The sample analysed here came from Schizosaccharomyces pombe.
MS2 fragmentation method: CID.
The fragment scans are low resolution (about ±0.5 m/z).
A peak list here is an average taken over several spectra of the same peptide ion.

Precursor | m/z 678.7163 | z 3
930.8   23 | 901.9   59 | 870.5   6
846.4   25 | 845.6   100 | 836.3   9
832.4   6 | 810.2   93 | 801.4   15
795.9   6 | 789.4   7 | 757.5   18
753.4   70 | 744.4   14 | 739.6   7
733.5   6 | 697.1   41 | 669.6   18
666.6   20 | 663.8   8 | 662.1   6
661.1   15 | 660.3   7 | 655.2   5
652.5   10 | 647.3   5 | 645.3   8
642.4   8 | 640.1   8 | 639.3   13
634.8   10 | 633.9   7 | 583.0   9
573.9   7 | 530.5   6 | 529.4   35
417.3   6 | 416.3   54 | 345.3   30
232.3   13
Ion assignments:
y2 +GR: 232.3
y3 +I: 345.3
y4 +A: 416.3
y5 +L: 529.4
y6 +I: 642.4
y7 +D: 757.5
y8 +L: 870.5
y13(2+): 733.5
y15(2+) +VV: 832.4
b11(2+): 583.0
b12(2+) +L: 639.3
b13(2+) +D: 697.1
b14(2+) +I: 753.4
b15(2+) +L: 810.2
b16(2+) +A: 845.6
b17(2+) +I: 901.9
b18(2+) +G: 930.8
b11-18(2+): 573.9
b14-18(2+): 744.4
b15-18(2+) or b15-17(2+): 801.4
y4 13C: 417.3
y5 13C: 530.5
Likeliest peptide: SAVLVVNHQSELDILAIGR (prob. 99%)
Mods: none | Calculated monoisotopic mass: 2033.1269 Da | Matched intensity: 77% | Bonds covered: 10 of 18 | Protein: Uncharacterized acyltransferase C1851.02 (SPAC1851.02, Q9US20) | Residues: 100-118 | Species: Schizosaccharomyces pombe